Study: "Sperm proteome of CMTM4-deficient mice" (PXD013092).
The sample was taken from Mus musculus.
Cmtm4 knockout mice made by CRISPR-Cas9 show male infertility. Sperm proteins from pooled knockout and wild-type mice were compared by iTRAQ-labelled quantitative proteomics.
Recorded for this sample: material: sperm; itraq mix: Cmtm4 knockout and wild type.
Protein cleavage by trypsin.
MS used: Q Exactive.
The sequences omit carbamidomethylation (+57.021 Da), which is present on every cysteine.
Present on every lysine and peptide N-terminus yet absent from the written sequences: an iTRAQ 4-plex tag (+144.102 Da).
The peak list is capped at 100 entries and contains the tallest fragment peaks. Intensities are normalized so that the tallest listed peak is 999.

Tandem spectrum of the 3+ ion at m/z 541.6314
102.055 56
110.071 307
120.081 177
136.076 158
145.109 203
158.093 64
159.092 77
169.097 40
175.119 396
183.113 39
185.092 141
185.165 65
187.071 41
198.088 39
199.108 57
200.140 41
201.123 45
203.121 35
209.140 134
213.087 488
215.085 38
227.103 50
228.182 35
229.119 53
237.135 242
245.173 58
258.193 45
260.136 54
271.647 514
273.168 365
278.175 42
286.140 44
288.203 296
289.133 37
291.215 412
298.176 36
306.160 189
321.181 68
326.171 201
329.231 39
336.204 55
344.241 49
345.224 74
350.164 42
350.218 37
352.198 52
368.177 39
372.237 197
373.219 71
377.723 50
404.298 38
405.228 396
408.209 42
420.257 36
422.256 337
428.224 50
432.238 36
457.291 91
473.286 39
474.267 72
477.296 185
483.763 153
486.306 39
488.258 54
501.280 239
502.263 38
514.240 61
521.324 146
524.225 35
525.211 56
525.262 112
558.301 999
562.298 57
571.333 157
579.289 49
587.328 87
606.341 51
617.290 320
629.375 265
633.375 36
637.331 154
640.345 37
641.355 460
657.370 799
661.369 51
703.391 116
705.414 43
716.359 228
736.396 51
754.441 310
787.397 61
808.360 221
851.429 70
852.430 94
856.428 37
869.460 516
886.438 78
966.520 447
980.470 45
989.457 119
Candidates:
  QVEGVPDLVHVMR [99%]
Error: -0.5 ppm | Share of listed intensity explained: 60% | From protein: Protein phosphatase 1A (Ppm1a, P49443) | Taxon: Mus musculus | Neutral mass: 1621.872 Da | Order not fixed by the main ion series: P6-D7
What each peak is: 102.06: imm(E), 110.07: imm(H), 145.11: cleaved tag, 158.09: y1-NH3, 175.12: y1, 185.09: internal-PD-CO, 187.07: internal-EG, 201.12: internal-VE-CO, 209.14: internal-VH-CO, 213.09: internal-PD, 229.12: internal-VE, 237.14: internal-VH, 245.17: a1, 271.65: y4++, 273.17: b1, 286.14: internal-VEG, 289.13: y2-NH3, 306.16: y2, 321.18: y5++, 326.17: internal-PDL, 336.20: internal-VHV, 344.24: a2, 350.22: internal-LVH, 368.18: internal-HVM, 372.24: b2, 377.72: y6++, 405.23: y3, 473.29: a3, 483.76: y8++, 501.28: b3, 525.26: y4-NH3, 558.30: b4, 562.30: internal-PDLVH, 629.38: a5, 640.35: b5-NH3, 641.36: y5, 657.37: b5, 661.37: internal-PDLVHV, 754.44: y6, 852.43: b7-NH3, 966.52: y8